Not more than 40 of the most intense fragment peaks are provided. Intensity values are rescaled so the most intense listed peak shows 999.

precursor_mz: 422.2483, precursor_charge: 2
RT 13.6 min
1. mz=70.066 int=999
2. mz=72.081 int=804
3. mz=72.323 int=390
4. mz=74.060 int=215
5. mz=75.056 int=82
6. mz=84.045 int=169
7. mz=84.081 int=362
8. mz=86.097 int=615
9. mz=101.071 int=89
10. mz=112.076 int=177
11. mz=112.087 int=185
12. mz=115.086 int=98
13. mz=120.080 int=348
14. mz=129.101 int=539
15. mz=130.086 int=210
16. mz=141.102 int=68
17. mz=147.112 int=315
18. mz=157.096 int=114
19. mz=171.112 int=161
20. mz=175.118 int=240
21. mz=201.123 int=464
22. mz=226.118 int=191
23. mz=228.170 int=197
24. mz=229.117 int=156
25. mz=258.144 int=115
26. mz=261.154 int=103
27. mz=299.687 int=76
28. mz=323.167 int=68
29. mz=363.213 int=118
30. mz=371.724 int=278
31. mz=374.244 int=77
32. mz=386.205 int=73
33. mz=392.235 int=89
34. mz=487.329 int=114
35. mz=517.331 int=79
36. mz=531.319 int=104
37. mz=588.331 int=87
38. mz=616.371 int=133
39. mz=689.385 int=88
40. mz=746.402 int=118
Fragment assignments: immonium Q-NH3 = 84.045; immonium K-NH3 = 84.081; immonium L/I = 86.097; immonium Q = 101.071; y1-H2O = 129.101; y1-NH3 = 130.086; y1 = 147.112; a2 = 201.123; b2 = 229.117; y2 = 261.154; y5-NH3++ = 299.687; y3 = 374.244; y4 = 487.329
Peptide candidates:
  LDQLLNK 0.98
Formula: C37H66N10O12 | Calculated mass: 842.4862 Da | Mass error: -4.9 ppm | Intensity explained: 37% | Bond coverage: 5 of 6 | From protein: Uncharacterized protein (NITMOv2_1180, A0A0K2G9G2) | Position in protein: 145-151 | Species: Nitrospira moscoviensis | Precursor neutral mass: 842.482 Da

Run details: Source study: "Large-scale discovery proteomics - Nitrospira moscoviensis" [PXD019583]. Biological source: Nitrospira moscoviensis. Digestion: trypsin. Analysis was carried out on Q Exactive.